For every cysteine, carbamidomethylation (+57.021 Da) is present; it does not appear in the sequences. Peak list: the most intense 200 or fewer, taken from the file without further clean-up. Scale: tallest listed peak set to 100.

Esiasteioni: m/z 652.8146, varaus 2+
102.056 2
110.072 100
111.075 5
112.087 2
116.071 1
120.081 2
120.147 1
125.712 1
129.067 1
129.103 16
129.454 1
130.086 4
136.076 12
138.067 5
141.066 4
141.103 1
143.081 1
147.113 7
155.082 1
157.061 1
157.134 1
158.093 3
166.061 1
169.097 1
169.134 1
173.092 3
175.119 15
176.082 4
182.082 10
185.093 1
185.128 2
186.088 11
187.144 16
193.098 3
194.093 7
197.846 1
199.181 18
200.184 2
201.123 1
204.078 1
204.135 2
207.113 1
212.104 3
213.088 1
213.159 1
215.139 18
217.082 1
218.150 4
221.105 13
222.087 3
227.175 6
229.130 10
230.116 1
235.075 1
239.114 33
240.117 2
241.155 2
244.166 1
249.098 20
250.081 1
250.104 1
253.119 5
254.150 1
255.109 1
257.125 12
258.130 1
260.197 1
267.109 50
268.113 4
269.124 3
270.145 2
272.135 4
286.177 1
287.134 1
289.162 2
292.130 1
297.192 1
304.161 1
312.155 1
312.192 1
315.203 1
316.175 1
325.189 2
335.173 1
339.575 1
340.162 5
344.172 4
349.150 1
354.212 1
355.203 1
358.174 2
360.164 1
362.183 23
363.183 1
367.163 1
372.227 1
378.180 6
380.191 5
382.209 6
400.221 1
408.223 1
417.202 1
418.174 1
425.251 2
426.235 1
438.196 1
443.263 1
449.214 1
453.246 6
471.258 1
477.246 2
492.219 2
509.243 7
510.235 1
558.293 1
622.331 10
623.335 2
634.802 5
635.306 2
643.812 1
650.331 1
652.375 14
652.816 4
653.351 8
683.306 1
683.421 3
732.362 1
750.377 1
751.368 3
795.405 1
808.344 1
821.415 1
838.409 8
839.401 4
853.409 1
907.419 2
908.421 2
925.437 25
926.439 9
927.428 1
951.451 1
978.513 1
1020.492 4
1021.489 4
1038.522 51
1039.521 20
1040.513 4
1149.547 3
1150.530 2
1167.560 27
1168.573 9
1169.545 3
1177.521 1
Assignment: HELSSELGYNR (0.99)
Modifications: none; Calculated mass: 1303.6157 Da; Precursor error: -0.8 ppm; Bond coverage: 10 of 10; Protein's organism: Neurospora crassa
Annotated peaks: 102.06: Imm-E | 110.07: Imm-H | 111.08: Imm-H isotope | 112.09: Imm-R-NH3 | 136.08: Imm-Y | 158.09: y1-NH3 | 175.12: y1 | 201.12: internal-LS | 217.08: internal-SE | 239.11: a2 | 240.12: a2 isotope | 249.10: b2-H2O | 250.10: b2-H2O isotope | 267.11: b2 | 268.11: b2 isotope | 272.14: y2-NH3 | 289.16: y2 | 362.18: b3-H2O | 363.18: b3-H2O isotope | 380.19: b3 | 449.21: b4-H2O | 492.22: y4-NH3 | 509.24: y4 | 622.33: y5 | 623.34: y5 isotope | 643.81: precursor-H2O++ | 652.82: precursor++ | 683.31: b6 | 751.37: y6 | 838.41: y7 | 853.41: b8 | 907.42: y8-H2O | 908.42: y8-H2O isotope | 925.44: y8 | 926.44: y8 isotope | 1021.49: y9-NH3 | 1038.52: y9 | 1039.52: y9 isotope | 1149.55: y10-H2O | 1150.53: y10-NH3 | 1167.56: y10 | 1168.57: y10 isotope

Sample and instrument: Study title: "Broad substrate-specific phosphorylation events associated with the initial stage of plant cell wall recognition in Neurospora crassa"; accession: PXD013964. This one is from Neurospora crassa. Sample details: strain: FGSC 2489; genotype: wild type; medium: Vogel's salts, pre-grown on 2% sucrose; treatment: D-galacturonic acid + L-rhamnose; dose: 1 mM each; time: 2 minute. Cleaved with trypsin. Measurements were performed with Q Exactive as the instrument.